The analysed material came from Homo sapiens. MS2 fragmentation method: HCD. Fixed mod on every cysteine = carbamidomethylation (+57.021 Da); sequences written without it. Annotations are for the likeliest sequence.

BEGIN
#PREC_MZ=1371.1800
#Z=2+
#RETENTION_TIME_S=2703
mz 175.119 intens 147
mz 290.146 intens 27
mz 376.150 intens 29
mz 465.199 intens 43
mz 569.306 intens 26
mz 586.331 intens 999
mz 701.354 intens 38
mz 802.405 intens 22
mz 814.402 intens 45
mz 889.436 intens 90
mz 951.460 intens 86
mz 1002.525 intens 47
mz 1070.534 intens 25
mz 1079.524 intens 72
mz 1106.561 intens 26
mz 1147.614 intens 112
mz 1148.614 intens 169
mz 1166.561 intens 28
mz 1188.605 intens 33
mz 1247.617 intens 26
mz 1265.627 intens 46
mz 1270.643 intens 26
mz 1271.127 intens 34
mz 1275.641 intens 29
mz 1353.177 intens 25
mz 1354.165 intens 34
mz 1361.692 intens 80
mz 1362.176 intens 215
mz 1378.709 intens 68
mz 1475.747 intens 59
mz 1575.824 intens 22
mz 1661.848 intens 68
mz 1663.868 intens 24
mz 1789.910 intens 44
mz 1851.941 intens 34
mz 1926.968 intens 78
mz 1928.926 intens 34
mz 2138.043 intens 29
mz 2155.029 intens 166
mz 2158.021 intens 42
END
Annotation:
175.119,y1 +R
290.146,y2 +D
586.331,y5 +PAK
701.354,y6 +D
802.405,y7 +T
889.436,y8 +S
1002.525,y9 +L
1188.605,y10 +W
1275.641,y11 +S
1475.747,y13 +IS
1661.848,y15 +SV
1789.910,y16 +Q
1926.968,y17 +H
1070.534,y19++ +NV
1270.643,y23++
814.402,b8
951.460,b9 +H
1079.524,b10 +Q
1166.561,b11 +S
1265.627,b12 +V
1378.709,b13 +I
1851.941,b17
2155.029,b20 +STD
569.306,y5-NH3
1247.617,b12-H2O
2138.043,b20-NH3
1361.692,precursor-H2O++
1362.176,precursor-NH3++
Call: SISNQANVHQSVISSWLSTDPAKDR at M+1
How sure: 90%
Could also be: none
Formula: C116H186N36O41; Calculated monoisotopic mass: 2739.3576 Da; Matched intensity: 82%; Source protein: Nucleoporin Nup43 (NUP43, Q8NFH3); Species: Homo sapiens; Measured neutral mass: 2740.345 Da (M+1 peak); Order not shown by the fragments: S1-I2, S3-A6, N7-V8, P21-K23